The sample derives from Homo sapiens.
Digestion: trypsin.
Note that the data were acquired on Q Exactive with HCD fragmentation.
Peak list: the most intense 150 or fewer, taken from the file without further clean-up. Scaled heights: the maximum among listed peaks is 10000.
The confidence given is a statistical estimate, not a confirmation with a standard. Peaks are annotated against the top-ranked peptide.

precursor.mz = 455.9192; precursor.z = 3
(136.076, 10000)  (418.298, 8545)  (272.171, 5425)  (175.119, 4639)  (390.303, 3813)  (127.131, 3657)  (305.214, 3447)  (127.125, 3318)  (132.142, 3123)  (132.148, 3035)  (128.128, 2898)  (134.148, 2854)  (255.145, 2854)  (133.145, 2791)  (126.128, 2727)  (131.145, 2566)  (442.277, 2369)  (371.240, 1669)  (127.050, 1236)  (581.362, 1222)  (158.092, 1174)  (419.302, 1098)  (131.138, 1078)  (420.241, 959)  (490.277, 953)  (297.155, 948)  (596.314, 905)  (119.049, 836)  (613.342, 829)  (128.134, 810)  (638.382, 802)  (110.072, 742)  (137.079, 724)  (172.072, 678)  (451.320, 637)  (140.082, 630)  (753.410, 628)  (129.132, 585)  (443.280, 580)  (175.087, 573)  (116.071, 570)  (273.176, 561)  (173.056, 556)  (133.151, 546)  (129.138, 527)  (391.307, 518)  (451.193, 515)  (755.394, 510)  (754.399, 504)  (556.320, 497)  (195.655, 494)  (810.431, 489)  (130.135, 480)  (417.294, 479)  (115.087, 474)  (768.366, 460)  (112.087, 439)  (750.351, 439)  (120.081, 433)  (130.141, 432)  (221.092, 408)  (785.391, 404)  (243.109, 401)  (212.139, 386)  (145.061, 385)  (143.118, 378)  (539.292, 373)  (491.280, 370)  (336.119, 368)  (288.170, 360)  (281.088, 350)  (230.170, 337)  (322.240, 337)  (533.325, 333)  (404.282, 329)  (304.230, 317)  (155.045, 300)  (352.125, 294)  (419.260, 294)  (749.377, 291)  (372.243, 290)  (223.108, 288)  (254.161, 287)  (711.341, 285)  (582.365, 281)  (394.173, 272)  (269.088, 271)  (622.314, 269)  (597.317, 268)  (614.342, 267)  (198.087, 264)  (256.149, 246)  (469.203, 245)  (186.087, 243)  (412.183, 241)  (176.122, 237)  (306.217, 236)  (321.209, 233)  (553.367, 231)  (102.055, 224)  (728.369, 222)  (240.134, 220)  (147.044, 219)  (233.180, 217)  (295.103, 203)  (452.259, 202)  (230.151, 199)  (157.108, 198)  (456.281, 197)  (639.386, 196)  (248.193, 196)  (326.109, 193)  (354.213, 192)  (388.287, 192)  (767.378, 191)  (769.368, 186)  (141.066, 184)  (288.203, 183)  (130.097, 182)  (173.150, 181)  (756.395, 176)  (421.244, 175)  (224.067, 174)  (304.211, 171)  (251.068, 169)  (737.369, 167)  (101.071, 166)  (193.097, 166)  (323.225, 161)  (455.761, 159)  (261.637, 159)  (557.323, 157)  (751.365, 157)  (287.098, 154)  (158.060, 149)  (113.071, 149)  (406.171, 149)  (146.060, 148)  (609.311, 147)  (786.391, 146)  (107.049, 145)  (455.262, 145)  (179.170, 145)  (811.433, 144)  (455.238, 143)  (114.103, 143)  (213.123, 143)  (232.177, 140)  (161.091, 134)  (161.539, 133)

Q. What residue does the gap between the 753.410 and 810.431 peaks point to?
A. They sit 57.021 apart, and that matches glycine (G) (residue mass 57.021).

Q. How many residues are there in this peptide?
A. Number of residues: 10.

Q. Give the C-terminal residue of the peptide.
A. R, arginine.

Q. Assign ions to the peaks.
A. y1 = 175.12, y2 = 272.17, y3 = 371.24, y4 = 442.28, y5 = 556.32, y6 = 613.34, y7 = 728.37, y8 = 785.39, b1 = 418.30, b2 = 581.36, b3 = 638.38, b4 = 753.41, b5 = 810.43, y1-H2O = 157.11, y1-NH3 = 158.09, y2-H2O = 254.16, y2-NH3 = 255.15, y3-NH3 = 354.21, y5-NH3 = 539.29, y6-NH3 = 596.31, y7-NH3 = 711.34, y8-H2O = 767.38, y8-NH3 = 768.37, a1 = 390.30, a2 = 553.37, internal GD-CO = 145.06, internal GN = 172.07, internal GD = 173.06, internal NA = 186.09, internal YG-CO = 193.10, internal YG = 221.09, internal GNA = 243.11, internal DGN = 287.10, internal YGD = 336.12, imm(R-NH3) = 112.09, imm(Y) = 136.08, whole tag = 305.21, reporter = 126.13, reporter = 127.13, reporter = 127.13, reporter = 128.13, reporter = 128.13, reporter = 129.13, reporter = 129.14, reporter = 130.14, reporter = 130.14, reporter = 131.14, reporter = 131.15, reporter = 132.14, reporter = 132.15, reporter = 133.15, reporter = 133.15, reporter = 134.15, imm(Y) isotope = 137.08, y1 isotope = 176.12, y2-NH3 isotope = 256.15, y2 isotope = 273.18, whole tag isotope = 306.22, y3 isotope = 372.24, a1 isotope = 391.31, b1 isotope = 419.30, y4 isotope = 443.28, y5 isotope = 557.32, b2 isotope = 582.37, y6-NH3 isotope = 597.32, y6 isotope = 614.34, b3 isotope = 639.39, y8-NH3 isotope = 769.37, y8 isotope = 786.39, b5 isotope = 811.43

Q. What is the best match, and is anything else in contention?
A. [TMTpro]-IYGDGNAVPR (near certain, 99%)

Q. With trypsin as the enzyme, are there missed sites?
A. No missed cleavages.

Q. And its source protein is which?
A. Bifunctional UDP-N-acetylglucosamine 2-epimerase/N-acetylmannosamine kinase (GNE, Q9Y223), residues 360 to 369.